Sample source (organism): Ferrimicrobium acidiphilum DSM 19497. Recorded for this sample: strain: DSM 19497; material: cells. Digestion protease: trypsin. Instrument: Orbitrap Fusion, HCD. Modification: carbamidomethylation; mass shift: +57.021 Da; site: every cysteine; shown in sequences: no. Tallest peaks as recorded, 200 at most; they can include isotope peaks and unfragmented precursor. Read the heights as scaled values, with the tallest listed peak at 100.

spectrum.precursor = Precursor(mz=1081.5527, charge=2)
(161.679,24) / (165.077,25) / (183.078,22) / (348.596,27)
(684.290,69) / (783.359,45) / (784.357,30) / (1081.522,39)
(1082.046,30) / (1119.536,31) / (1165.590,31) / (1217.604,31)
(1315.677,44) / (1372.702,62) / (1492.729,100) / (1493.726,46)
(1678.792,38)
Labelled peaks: 1165.590 y11 | 1492.729 y14 +PTE | 1678.792 y16 +DA | 1493.726 y14 isotope
Match: VLTAVDAPTEFGIVATDETGR, 60%
Precursor neutral mass: 2161.091 Da